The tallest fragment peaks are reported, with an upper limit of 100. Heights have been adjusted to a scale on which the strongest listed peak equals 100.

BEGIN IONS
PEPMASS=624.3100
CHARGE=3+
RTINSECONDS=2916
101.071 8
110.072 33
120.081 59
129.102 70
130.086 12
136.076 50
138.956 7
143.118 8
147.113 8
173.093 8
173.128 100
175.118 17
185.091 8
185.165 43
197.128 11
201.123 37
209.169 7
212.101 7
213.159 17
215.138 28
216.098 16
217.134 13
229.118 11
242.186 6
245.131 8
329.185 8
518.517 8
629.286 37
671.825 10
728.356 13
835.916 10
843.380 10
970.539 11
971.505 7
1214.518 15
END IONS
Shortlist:
1) SISQLKDQQDVFC(cam)FR 99%
Modifications: carbamidomethylation on C13 | Error: +2.0 ppm | Cleavages seen: 6 of 14 | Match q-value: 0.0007 | Protein: Signal transducer and activator of transcription 2 (STAT2, P52630) | Position in protein: 162-176 | Species: Homo sapiens | Order not shown by the fragments: S1-I2, S3-K6, D7-Q9, F12-F14
Ion assignments: 101.071: Imm-Q, 120.081: Imm-F, 173.128: a(2), 175.118: y(1), 201.123: b(2), 216.098: internal SQ, 242.186: internal LK, 629.286: y(4), 728.356: y(5), 843.380: y(6), 1214.518: y(9)

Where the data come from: Species sampled: Homo sapiens. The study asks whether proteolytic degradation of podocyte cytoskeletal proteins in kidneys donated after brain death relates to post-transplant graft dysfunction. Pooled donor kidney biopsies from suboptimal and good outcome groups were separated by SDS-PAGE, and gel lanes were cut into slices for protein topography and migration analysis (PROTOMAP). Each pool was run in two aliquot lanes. Sample conditions: run type: fraction series; material: kidney cortex biopsy, pooled; fraction: gel slice 07. Peptides were generated by digestion with trypsin. MS instrument: Q Exactive HF.